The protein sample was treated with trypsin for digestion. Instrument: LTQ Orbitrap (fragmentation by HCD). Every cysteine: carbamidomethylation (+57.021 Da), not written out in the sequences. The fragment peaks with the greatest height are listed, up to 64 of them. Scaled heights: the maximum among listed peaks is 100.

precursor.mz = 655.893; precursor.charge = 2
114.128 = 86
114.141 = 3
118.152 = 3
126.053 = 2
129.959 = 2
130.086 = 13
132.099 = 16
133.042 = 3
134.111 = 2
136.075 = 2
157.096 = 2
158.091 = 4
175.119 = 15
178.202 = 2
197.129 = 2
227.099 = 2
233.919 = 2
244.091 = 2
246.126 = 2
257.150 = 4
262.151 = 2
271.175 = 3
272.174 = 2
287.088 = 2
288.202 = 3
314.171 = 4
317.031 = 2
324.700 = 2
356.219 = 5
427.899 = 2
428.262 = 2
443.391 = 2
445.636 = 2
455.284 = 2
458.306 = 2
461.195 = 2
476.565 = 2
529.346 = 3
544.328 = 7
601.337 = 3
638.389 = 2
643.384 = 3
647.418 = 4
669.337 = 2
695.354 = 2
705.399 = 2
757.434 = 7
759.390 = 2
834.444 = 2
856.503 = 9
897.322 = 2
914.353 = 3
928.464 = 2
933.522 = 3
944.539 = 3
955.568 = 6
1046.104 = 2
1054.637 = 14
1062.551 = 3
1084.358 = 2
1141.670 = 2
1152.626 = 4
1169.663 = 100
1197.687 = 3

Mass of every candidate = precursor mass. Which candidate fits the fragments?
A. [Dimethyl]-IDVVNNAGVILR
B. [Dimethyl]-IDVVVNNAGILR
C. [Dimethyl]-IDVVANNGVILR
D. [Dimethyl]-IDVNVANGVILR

Answer: B ([Dimethyl]-IDVVVNNAGILR).

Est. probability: 0.90
Assignments: 114.128 is a1, 158.091 is y1-NH3, 175.119 is y1, 257.150 is b2, 271.175 is y2-NH3, 288.202 is y2, 314.171 is DVV internal, 356.219 is b3, 455.284 is b4, 458.306 is y4, 529.346 is y5, 643.384 is y6, 757.434 is y7, 856.503 is y8, 955.568 is y9, 1054.637 is y10, 1152.626 is y11-NH3, 1169.663 is y11